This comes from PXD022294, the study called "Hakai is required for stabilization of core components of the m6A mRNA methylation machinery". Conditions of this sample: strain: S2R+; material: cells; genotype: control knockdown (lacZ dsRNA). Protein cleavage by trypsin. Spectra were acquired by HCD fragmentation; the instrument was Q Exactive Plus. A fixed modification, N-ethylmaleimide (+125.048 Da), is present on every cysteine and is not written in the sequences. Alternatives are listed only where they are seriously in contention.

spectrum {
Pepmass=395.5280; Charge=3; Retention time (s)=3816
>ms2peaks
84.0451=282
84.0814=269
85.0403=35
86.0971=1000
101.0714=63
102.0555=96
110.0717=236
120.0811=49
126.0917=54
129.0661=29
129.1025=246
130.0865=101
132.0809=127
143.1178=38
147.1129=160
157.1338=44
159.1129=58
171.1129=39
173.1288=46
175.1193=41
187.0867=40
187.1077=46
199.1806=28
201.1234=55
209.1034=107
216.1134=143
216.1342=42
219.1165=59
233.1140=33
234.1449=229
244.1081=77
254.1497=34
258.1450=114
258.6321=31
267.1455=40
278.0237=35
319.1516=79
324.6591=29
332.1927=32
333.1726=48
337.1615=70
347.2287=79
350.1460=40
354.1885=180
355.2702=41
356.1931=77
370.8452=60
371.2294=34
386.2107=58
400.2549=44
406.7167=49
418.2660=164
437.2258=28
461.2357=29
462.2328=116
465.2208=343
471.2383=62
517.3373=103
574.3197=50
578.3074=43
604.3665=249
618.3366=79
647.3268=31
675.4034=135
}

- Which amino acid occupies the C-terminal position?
  Lysine, written K.

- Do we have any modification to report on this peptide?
  None.

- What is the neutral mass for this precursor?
  A neutral mass of 1183.562 Da follows from (m/z − 1.00728) × 3.

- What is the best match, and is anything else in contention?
  GWETHIEGQK, 99%

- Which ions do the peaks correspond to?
  immonium L/I = 86.10, immonium E-H2O = 84.05, immonium K-NH3 = 84.08, y1-H2O = 129.10, immonium H = 110.07, y1 = 147.11, a2 = 216.11, y8-H2O 2+ = 462.23, y2-NH3 = 258.15, y1-NH3 = 130.09, immonium E = 102.06, b2 = 244.11, y6 2+ = 356.19, immonium Q = 101.07, y8 2+ = 471.24, y5 = 574.32, y7 2+ = 406.72, y3 = 332.19, y4 = 461.24